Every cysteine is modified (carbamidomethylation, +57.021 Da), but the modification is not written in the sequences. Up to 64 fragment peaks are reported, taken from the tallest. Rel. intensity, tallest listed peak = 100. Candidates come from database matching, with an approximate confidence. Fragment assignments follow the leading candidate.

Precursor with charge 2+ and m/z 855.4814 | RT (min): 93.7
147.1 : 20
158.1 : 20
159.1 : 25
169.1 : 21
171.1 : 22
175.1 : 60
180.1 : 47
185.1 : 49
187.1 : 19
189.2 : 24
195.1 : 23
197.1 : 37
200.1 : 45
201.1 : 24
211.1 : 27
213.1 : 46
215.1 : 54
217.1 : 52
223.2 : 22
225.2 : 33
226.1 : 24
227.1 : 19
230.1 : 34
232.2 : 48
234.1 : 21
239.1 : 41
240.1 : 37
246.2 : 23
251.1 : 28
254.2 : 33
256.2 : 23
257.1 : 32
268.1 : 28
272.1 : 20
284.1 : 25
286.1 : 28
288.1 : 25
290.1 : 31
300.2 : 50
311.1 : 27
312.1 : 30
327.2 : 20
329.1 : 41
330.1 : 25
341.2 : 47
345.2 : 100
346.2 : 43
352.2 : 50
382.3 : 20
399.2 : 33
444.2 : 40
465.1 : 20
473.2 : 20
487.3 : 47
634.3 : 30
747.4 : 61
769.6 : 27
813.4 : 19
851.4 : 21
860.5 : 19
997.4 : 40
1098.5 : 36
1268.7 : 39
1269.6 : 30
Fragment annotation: 175.1: y1, 232.2: y2, 345.2: y3, 634.3: y6, 747.4: y7, 860.5: y8, 997.4: y9, 1098.5: y10, 1268.7: y12, 200.1: b2, 329.1: b3, 158.1: y1-NH3, 327.2: y3-H2O, 311.1: b3-H2O, 312.1: b3-NH3, 1269.6: y12 iso1
Sequence: AKELGITHIISSDLGR
Certainty: very strong, 99%
PTMs: none | Explained intensity: 30% | Cleavages seen: 11 of 15 | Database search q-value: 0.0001 | Protein: Probable phosphoglycerate mutase GpmB (gpmB, P0A7A3) | Position in protein: 43-58 | Precursor neutral mass: 1708.948 Da | Order not fixed by the main ion series: A1-K2, G5-I6, S11-D13

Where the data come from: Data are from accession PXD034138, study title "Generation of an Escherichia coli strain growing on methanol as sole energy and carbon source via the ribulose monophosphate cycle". Organism: Escherichia coli. Peptides were produced with trypsin as the protease. Measurements were performed with Orbitrap Fusion Lumos as the instrument. Fragment tolerance: 0.5 m/z.